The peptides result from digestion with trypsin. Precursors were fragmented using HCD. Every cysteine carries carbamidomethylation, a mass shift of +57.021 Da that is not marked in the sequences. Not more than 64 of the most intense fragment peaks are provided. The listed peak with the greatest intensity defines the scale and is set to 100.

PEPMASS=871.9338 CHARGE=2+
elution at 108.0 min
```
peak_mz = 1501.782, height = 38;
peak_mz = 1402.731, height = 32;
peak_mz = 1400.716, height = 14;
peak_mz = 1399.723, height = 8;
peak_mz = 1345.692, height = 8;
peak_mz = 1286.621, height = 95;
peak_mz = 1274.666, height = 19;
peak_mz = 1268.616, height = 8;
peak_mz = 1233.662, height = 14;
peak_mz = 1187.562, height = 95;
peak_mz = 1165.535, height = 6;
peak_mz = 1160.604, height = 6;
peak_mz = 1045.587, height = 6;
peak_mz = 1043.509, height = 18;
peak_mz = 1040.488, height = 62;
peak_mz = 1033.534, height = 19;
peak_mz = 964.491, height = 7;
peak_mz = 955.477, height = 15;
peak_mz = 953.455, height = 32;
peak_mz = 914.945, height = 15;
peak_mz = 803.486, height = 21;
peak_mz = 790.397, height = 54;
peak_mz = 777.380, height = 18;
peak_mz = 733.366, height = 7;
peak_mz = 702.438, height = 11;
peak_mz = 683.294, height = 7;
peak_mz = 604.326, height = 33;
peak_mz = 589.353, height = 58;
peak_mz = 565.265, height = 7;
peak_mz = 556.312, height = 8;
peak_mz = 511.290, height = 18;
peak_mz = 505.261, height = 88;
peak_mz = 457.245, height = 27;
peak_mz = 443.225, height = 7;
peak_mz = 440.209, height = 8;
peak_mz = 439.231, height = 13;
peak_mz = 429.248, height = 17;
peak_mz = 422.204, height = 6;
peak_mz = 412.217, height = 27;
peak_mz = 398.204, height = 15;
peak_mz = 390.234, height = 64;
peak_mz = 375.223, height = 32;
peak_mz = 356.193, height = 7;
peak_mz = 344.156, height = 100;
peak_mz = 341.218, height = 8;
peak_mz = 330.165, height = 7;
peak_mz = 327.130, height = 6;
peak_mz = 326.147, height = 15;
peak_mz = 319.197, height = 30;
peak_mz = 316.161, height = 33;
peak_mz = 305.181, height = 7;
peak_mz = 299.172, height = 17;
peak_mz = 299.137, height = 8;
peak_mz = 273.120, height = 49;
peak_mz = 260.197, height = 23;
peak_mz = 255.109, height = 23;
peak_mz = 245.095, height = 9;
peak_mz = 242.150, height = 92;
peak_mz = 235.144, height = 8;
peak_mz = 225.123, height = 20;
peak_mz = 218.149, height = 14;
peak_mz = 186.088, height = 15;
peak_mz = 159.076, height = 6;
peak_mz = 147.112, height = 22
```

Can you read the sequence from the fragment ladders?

Precursor (2+) at m/z 871.9338: neutral mass 1741.853 Da.

Take water plus a proton (19.018) as the start and read the y series from the C-terminus:
y1 147.112: +128.094 = K
y2 218.149: +71.037 = A
y3 319.197: +101.048 = T
y4 390.234: +71.037 = A
y5 505.261: +115.027 = a mass that would fit D
y6 604.326: +99.065 = V
y7 733.366: +129.040 = E
y 1040.488: +307.122 = residues left unassigned
y 1187.562: +147.074 = F
y 1286.621: +99.059 = V
y 1399.723: +113.102 = L/I
What is left from the last y ion to MH+: 343.14 = residues left unassigned

b-ion ladder, read starting at the N-terminus, from a single proton (1.007):
b2 159.076: +158.069 = tentatively A + S, or G + T, order unknown
b3 273.120: +114.044 = N
b4 344.156: +71.036 = A
b5 457.245: +113.089 = L/I
b6 556.312: +99.067 = V
b8 790.397: +234.085 = tentatively A + Y, or F + S, or M(+15.99) + S, order unknown
b9 953.455: +163.058 = Y

b 790.397 plus y 1040.488 differs from the neutral mass plus two protons by 87.02 = S
b 953.455 plus y 733.366 differs from the neutral mass plus two protons by 57.05 = G

What the steps support is <158.069>NALVFSYGEV<115.027>ATAK; they leave the rest open. Read L as L or I.

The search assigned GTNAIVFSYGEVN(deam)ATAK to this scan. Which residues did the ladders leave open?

158.069 = GT (calculated 158.069)
115.027 = N(deam) (calculated 115.027)
Whole peptide: calculated 1741.852 Da, measured 1741.853.

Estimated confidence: high
Peak annotations: 147.112 y1, 218.149 y2, 319.197 y3, 390.234 y4, 505.261 y5, 604.326 y6, 733.366 y7, 1040.488 y10, 1187.562 y11, 1286.621 y12, 1399.723 y13, 159.076 b2, 273.120 b3, 344.156 b4, 457.245 b5, 556.312 b6, 790.397 b8, 953.455 b9, 1268.616 y12-H2O, 255.109 b3-H2O, 326.147 b4-H2O, 327.130 b4-NH3, 439.231 b5-H2O, 440.209 b5-NH3, 316.161 a4, 429.248 a5, 186.088 int(NA), 299.172 int(NAI)